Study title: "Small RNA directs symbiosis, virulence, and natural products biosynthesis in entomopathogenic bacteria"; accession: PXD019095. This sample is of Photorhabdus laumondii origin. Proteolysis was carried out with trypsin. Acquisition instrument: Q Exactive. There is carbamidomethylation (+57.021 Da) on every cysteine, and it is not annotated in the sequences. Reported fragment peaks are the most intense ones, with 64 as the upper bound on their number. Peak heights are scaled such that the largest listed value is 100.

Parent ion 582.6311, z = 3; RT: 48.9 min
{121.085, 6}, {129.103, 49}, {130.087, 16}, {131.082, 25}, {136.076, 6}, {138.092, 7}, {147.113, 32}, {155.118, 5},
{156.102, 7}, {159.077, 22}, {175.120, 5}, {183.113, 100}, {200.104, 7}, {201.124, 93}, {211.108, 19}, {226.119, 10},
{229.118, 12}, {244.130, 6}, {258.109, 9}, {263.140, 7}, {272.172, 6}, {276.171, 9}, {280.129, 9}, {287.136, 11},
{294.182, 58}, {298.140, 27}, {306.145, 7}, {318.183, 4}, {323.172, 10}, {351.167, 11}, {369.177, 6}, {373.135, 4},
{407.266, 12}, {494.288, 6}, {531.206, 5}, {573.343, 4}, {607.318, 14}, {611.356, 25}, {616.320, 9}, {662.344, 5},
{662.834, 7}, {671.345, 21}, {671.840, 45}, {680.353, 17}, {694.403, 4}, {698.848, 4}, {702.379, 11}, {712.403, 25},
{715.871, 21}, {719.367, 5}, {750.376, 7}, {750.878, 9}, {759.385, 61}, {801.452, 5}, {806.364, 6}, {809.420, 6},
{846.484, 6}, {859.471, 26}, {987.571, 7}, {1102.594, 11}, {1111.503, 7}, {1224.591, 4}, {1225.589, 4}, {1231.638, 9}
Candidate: EVSAQEDKFTGFIFK
Est. probability: 99%
Not ruled out: none close
Chemical formula: C81H120N18O25
Calculated mass: 1744.8672 Da
Mass error: +2.4 ppm
Source protein: Peptide chain release factor 3 (prfC, Q7MZN3)
Residues: 288-302
Protein's organism: Photorhabdus laumondii
Measured neutral mass: 1744.871 Da
Explained peaks:
129.103: y1-18
130.087: y1-17
131.082: internal SA-28
147.113: y1
159.077: internal SA
200.104: internal AQ
201.124: a2
211.108: b2-18
229.118: b2
244.130: internal DK
258.109: internal QE
276.171: y2-18
287.136: internal SAQ
294.182: y2
298.140: b3-18
306.145: internal FTG
318.183: internal GFI
369.177: b4-18
373.135: internal QED
407.266: y3
494.288: y8^2
607.318: y10-18^2
611.356: y5
616.320: y10^2
671.345: y11-18^2
671.840: y11-17^2
680.353: y11^2
712.403: y6
715.871: y12^2
750.376: y13-18^2
750.878: y13-17^2
759.385: y13^2
859.471: y7
987.571: y8
1102.594: y9
1231.638: y10